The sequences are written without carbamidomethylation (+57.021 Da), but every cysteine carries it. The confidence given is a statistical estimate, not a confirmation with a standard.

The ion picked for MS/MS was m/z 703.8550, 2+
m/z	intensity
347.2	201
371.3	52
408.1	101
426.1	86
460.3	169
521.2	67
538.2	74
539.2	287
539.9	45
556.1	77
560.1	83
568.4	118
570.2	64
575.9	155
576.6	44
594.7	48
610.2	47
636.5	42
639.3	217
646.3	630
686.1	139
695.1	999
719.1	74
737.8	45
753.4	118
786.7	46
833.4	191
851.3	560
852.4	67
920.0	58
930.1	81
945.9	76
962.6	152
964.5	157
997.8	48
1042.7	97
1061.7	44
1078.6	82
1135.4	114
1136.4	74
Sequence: GTIGNLT(ph)PLLGDR (prob. 99%)
Elemental formula: C57H100N17O22P | Precursor error: -0.9 ppm | Backbone bonds with an ion: 6 of 12 | Observed mass: 1405.695 Da
Peaks accounted for: [(695.1, "precursor-H2O^2"), (851.3, "y7"), (539.2, "b6-NH3"), (639.3, "b7-H3PO4"), (347.2, "y3"), (833.4, "y7-H2O"), (460.3, "y4"), (964.5, "y8"), (575.9, "y11-H3PO4^2"), (962.6, "b10-H3PO4"), (753.4, "y7-H3PO4"), (568.4, "y10^2"), (1135.4, "y10"), (1042.7, "b10-H2O"), (426.1, "b5-NH3 or y7^2"), (1078.6, "y9"), (1136.4, "y10 iso1"), (719.1, "b7-H2O"), (538.2, "b6-H2O"), (852.4, "y7 iso1"), (539.9, "y9^2")]

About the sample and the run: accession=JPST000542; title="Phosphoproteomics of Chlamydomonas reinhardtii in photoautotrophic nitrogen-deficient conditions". Digestion of the proteins employed trypsin. For these measurements the instrument was LTQ Orbitrap. Low-resolution MS/MS; allow 0.5 m/z on fragment masses.